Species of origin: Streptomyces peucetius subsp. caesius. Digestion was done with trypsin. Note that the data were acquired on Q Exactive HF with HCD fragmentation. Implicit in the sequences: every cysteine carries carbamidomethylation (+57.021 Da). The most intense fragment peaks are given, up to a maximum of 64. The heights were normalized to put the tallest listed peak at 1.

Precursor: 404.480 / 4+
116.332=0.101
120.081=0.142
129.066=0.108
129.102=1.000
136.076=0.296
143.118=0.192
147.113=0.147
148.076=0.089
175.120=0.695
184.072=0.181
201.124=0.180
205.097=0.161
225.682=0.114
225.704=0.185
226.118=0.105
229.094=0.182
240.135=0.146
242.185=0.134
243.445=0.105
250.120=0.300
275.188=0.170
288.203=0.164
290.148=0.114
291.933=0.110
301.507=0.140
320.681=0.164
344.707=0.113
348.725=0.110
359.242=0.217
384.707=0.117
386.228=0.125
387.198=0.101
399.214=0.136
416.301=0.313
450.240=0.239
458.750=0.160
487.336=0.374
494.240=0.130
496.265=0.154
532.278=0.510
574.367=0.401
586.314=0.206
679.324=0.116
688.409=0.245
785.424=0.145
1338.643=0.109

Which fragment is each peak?
147.113: y1; 416.301: y3; 487.336: y4; 574.367: y5; 688.409: y6; 344.707: y6^2+; 458.750: y8^2+; 242.185: b2; 586.314: b5; 129.102: y1-H2O; 785.424: y7-NH3; 450.240: y8-NH3^2+

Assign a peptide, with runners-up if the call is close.
LKETNLNNNSALRK (near certain)

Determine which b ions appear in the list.
b2 and b5.

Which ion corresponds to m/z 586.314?
At m/z 586.314 the ion is b5, which denotes the first 5 residues (LKETN), charge 1+.